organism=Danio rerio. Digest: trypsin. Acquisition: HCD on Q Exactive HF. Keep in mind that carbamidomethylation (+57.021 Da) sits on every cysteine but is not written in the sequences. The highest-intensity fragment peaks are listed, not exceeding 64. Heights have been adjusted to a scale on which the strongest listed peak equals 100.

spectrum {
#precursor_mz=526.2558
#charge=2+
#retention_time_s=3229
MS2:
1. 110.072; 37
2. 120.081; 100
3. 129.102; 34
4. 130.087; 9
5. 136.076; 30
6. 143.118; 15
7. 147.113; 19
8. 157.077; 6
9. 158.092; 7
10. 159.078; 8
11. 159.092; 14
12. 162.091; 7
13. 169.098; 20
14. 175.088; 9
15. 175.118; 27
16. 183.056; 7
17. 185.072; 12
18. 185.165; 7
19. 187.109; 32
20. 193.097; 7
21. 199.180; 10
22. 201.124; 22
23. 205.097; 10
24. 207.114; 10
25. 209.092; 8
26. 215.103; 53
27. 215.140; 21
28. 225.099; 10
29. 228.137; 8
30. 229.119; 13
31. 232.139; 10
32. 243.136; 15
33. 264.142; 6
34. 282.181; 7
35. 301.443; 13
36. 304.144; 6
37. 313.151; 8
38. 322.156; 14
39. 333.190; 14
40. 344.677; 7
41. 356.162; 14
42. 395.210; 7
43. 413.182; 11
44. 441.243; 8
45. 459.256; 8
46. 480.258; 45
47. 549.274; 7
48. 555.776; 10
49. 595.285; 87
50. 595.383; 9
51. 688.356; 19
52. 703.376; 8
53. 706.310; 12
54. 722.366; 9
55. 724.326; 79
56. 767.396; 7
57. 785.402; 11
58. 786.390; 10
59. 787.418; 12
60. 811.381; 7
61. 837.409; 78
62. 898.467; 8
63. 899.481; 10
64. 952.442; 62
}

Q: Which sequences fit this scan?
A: VDLEDFTGR
Conf.: 99%

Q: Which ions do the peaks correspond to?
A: 175.118 is y1, 232.139 is y2, 333.190 is y3, 480.258 is y4, 595.285 is y5, 724.326 is y6, 837.409 is y7, 952.442 is y8, 215.103 is b2, 158.092 is y1-NH3, 706.310 is y6-H2O, 187.109 is a2, 159.078 is int TG, 201.124 is int DL-CO, 215.140 is int LE-CO, 229.119 is int DL, 243.136 is int LE, 120.081 is imm(F)

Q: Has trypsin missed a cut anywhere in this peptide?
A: No site was missed.

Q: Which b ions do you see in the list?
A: b2.